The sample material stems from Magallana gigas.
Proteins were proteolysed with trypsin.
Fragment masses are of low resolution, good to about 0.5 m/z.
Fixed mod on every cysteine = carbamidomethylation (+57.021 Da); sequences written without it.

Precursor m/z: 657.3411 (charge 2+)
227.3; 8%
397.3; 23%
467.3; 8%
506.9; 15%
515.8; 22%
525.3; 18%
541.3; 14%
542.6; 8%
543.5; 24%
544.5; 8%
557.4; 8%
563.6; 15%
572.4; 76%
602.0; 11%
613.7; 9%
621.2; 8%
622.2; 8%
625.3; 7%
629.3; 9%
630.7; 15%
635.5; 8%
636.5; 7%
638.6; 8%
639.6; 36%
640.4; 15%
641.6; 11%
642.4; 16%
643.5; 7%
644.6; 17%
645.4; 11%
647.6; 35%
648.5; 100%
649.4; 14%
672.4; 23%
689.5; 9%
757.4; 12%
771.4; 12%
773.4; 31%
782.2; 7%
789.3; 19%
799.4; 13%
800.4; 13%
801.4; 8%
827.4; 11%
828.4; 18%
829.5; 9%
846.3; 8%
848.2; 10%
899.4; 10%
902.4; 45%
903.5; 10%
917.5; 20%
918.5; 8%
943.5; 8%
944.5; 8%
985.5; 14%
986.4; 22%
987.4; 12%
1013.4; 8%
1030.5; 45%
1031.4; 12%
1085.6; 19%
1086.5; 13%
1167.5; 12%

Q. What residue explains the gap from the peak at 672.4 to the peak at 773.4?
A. The spacing comes out at 101.0. That corresponds to threonine (T), residue mass 101.0.

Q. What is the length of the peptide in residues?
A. A total of 11 residues.

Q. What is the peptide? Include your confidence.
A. GLIQETFQSYK [almost certain]

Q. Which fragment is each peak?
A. 397.3 is y3, 515.8 is y8++, 525.3 is y4, 541.3 is b5, 572.4 is y9++, 625.3 is b6-NH3, 642.4 is b6, 643.5 is b6 iso1, 648.5 is precursor-H2O++, 672.4 is y5, 771.4 is b7-H2O, 773.4 is y6, 789.3 is b7, 899.4 is b8-H2O, 902.4 is y7, 903.5 is y7 iso1, 917.5 is b8, 918.5 is b8 iso1, 986.4 is b9-H2O, 987.4 is b9-H2O iso1, 1013.4 is y8-NH3, 1030.5 is y8, 1031.4 is y8 iso1, 1167.5 is b10

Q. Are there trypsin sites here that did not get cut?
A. None present.

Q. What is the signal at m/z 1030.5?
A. Peak at m/z 1030.5, assigned y8: the last 8 residues (QETFQSYK), charge 1+.

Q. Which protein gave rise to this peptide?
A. B-box type zinc finger protein ncl-1 (CGI_10012198, K1Q9V9), residues 304 to 314; the same sequence is also encoded elsewhere (other genes: 1).

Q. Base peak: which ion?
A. Ion: precursor-H2O++. m/z: 648.5. Corresponds to the whole peptide after loss of water.